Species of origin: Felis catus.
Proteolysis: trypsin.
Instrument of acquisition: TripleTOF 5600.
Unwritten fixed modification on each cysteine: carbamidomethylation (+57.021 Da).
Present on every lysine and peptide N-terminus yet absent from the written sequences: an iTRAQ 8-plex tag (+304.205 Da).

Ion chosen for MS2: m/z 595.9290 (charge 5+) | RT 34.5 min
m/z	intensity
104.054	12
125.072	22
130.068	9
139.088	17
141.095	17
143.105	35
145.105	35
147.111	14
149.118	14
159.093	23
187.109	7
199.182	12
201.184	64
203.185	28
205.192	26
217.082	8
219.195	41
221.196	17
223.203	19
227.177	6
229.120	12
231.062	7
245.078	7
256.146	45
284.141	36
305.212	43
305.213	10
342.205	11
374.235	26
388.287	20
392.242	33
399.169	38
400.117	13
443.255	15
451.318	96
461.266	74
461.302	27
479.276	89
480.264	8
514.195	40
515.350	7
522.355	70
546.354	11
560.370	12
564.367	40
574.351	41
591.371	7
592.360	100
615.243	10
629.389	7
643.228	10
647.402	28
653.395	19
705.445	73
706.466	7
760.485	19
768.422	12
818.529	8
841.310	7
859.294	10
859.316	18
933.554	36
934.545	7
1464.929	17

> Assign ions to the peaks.
451.318 y1; 522.355 y2; 653.395 y3; 768.422 y4; 392.242 b1; 479.276 b2; 592.360 b3; 705.445 b4; 818.529 b5; 933.554 b6; 1464.929 b8; 461.266 b2-H2O; 574.351 b3-H2O; 564.367 a3; 199.182 IL-CO internal; 217.082 TD internal; 227.177 IL internal; 229.120 LD internal; 231.062 DD internal; 245.078 DE internal; 256.146 PW-CO internal; 284.141 PW internal; 399.169 PWD internal; 514.195 PWDD internal; 647.402 DVK internal; 760.485 LDVK internal; 104.054 Imm-M; 159.093 Imm-W; 305.212 cleaved tag

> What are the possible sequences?
* SSILLDVKPWDDETDMAK (very strong, 99%)